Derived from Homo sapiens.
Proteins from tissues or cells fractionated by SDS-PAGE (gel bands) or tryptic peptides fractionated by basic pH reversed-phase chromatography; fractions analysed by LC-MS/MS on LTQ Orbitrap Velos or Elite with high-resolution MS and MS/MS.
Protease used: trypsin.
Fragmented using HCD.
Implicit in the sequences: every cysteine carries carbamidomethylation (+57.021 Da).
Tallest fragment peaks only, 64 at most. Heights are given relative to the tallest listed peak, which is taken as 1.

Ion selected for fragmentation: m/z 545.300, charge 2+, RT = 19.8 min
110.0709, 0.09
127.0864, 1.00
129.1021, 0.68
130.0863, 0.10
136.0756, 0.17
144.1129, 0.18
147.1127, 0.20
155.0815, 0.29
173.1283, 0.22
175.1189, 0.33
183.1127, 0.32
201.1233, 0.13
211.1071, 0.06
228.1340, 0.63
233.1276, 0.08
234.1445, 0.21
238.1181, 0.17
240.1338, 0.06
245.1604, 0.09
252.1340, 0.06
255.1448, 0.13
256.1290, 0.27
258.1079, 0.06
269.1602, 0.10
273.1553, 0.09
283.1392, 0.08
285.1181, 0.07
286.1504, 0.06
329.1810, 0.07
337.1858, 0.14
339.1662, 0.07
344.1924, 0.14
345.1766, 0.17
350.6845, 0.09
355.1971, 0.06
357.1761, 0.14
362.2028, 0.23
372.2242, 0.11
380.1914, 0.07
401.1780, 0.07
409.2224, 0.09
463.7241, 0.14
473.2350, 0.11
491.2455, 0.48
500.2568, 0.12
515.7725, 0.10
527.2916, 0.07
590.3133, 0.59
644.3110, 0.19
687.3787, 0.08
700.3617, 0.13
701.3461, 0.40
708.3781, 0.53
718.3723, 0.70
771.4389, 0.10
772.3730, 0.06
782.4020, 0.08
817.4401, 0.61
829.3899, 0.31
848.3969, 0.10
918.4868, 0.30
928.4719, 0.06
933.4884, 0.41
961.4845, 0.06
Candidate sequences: {"[Carbamyl]-KTVQVEQSK": 0.99}
Modifications: carbamylation on the N-terminus
Chemical formula: C45H80N14O17
Calculated mass: 1088.5826 Da
Share of listed intensity explained: 59%
Backbone bonds with an ion: 8 of 8
Protein match: Septin-7 (SEPTIN7, Q16181)
Location: 89-97
Species: Homo sapiens
Observed mass: 1088.585 Da
Residues whose order the peaks leave open: none
What each peak is: y_1-H2O at 129.1021, y_1-NH3 at 130.0863, a_1 at 144.1129, y_1 at 147.1127, internal TV-CO at 173.1283, internal TV-H2O at 183.1127, internal TV at 201.1233, internal VQ at 228.1340, y_2 at 234.1445, a_2 at 245.1604, b_2-H2O at 255.1448, b_2-NH3 at 256.1290, internal EQ at 258.1079, b_2 at 273.1553, internal TVQ at 329.1810, internal QVE-H2O at 339.1662, y_3-H2O at 344.1924, y_3-NH3 at 345.1766, y_6-H2O 2+ at 350.6845, b_3-NH3 at 355.1971, internal QVE at 357.1761, y_3 at 362.2028, b_3 at 372.2242, y_7 2+ at 409.2224, y_4-H2O at 473.2350, y_4 at 491.2455, y_5 at 590.3133, y_6-H2O at 700.3617, y_6-NH3 at 701.3461, y_6 at 718.3723, y_7 at 817.4401, y_8 at 918.4868